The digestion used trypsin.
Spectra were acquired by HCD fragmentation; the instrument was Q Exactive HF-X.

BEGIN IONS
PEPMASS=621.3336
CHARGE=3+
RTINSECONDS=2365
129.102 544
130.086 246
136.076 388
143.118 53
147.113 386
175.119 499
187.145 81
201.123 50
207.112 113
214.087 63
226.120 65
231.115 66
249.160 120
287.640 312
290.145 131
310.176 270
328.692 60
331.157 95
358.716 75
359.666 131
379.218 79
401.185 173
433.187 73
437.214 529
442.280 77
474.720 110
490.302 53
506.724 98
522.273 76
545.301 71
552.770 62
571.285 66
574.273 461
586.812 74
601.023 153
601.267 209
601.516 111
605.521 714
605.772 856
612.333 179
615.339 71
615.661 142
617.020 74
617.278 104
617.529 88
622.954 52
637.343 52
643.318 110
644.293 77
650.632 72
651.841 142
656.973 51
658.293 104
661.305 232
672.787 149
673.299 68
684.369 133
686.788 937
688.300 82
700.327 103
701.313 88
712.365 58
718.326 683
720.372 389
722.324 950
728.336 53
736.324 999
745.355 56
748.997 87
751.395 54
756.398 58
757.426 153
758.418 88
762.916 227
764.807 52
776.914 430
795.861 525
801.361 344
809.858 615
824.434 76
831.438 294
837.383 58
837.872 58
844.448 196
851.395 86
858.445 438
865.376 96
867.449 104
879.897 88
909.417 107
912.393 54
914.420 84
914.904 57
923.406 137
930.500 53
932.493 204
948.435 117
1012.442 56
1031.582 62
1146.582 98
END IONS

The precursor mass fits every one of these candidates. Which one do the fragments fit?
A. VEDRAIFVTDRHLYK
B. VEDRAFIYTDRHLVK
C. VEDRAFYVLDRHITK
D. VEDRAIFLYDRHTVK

Option: A; peptide: VEDRAIFVTDRHLYK. Count the b and y ions that match: 13 for A, 5 for B, 4 for C and 6 for D.

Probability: 99%
Fragment ions: 147.113: y1, 310.176: y2, 358.716: y5^2, 932.493: y7, 545.301: y13^3, 571.285: b5, 684.369: b6, 831.438: b7, 930.500: b8, 1146.582: b10, 651.841: b11^2, 720.372: b12^2, 776.914: b13^2, 858.445: b14^2, 129.102: y1-18, 130.086: y1-17, 201.123: a2, 615.339: prec-18^3, 615.661: prec-17^3, 136.076: Imm-Y